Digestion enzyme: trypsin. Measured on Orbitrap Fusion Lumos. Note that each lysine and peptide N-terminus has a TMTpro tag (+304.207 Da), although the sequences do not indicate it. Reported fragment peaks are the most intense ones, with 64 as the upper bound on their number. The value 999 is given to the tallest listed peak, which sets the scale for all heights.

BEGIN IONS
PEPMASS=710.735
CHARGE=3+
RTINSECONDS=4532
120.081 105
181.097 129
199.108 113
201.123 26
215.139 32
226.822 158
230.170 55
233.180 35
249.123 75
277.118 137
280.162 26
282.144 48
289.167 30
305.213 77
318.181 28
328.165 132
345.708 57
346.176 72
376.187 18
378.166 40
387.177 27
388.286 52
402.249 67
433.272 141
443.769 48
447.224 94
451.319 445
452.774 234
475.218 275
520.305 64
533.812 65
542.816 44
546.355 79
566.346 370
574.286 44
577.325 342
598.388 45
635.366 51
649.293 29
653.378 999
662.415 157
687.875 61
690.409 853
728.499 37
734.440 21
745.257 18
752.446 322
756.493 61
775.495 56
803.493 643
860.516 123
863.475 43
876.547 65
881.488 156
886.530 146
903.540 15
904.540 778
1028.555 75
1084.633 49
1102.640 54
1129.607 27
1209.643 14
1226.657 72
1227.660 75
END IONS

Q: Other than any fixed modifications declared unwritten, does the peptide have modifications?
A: None.

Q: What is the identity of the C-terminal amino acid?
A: K, lysine.

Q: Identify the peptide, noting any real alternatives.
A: QSGLLTPTFEVSDK
Probability correct: 99%

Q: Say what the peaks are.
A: 120.08 is imm F, 181.10 is internal TP-H2O, 199.11 is internal TP, 215.14 is internal LT, 249.12 is internal TF, 277.12 is internal FE, 305.21 is intact tag, 328.17 is internal PTF-H2O, 346.18 is internal PTF, 376.19 is internal FEV, 378.17 is internal TFE, 433.27 is b1, 447.22 is internal TPTF, 451.32 is y1, 475.22 is internal PTFE, 520.31 is b2, 566.35 is y2, 574.29 is internal PTFEV, 577.33 is b3, 635.37 is y3-H2O, 653.38 is y3, 662.42 is a4, 690.41 is b4, 734.44 is y4-H2O, 752.45 is y4, 775.50 is a5, 803.49 is b5, 863.48 is y5-H2O, 876.55 is a6, 881.49 is y5, 886.53 is b6-H2O, 904.54 is b6, 1028.56 is y6, 1084.63 is b8-H2O, 1102.64 is b8, 1129.61 is y7, 1226.66 is y8, 1227.66 is y8 isotope

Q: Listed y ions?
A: y1, y2, y3, y4, y5, y6, y7 and y8.

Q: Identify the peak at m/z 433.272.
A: m/z 433.272, ion b1, the first residue (Q), charge 1+.

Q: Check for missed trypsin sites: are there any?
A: No.